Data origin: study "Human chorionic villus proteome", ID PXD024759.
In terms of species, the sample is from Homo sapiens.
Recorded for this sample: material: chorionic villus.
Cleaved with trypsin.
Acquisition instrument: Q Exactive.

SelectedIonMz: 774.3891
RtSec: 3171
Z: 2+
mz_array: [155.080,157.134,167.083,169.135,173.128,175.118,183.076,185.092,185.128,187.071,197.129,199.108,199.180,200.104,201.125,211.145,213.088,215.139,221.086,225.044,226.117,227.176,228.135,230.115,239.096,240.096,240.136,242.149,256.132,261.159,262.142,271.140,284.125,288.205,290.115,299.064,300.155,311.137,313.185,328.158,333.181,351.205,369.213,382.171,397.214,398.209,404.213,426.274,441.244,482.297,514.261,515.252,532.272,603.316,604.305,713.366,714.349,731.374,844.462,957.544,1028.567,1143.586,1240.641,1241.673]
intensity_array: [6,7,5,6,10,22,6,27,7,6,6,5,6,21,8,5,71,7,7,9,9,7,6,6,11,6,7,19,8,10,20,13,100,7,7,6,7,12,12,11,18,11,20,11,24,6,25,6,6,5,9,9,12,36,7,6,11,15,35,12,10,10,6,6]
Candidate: GSYPDAILQAQAADK (confident)
Mods: none
Chemical formula: C67H106N18O24
Calculated monoisotopic mass: 1546.7627 Da
Cleavages seen: 11 of 14
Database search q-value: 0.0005
Species: Homo sapiens
Order not fixed by the main ion series: G1-Y3, D14-K15
Fragment ions:
262.142 → y2
271.140 → internal AQA
284.125 → internal PDA
290.115 → b3-H2O
333.181 → y3
397.214 → internal PDAI
404.213 → y4
426.274 → internal AILQ
514.261 → y5-H2O
515.252 → y5-NH3
532.272 → y5
603.316 → y6
713.366 → y7-H2O
714.349 → y7-NH3
731.374 → y7
844.462 → y8
957.544 → y9
1028.567 → y10
1143.586 → y11
1240.641 → y12